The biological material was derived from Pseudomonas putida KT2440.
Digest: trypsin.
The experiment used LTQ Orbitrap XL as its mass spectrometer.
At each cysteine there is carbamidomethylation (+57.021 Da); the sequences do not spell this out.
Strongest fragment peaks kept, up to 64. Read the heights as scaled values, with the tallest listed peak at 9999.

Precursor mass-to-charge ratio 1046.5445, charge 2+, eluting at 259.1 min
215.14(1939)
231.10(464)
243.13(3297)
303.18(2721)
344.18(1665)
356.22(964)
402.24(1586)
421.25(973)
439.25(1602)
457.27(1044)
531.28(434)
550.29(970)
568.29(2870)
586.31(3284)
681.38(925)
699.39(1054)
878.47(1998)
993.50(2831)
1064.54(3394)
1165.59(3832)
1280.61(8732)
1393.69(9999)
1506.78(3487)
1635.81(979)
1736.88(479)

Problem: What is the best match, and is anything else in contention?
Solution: ELLTEILDTADSFLEVGAR (0.99)

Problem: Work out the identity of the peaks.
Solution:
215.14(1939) a2+
231.10(464) int TE
243.13(3297) b2+
303.18(2721) y3+
344.18(1665) int LTE
356.22(964) b3+
402.24(1586) y4+
421.25(973) none
439.25(1602) b4-H2O+
457.27(1044) b4+
531.28(434) y5+
550.29(970) none
568.29(2870) b5-H2O+
586.31(3284) b5+
681.38(925) b6-H2O+
699.39(1054) b6+
878.47(1998) y8+
993.50(2831) y9+
1064.54(3394) y10+
1165.59(3832) y11+
1280.61(8732) y12+
1393.69(9999) y13+
1506.78(3487) y14+
1635.81(979) y15+
1736.88(479) y16+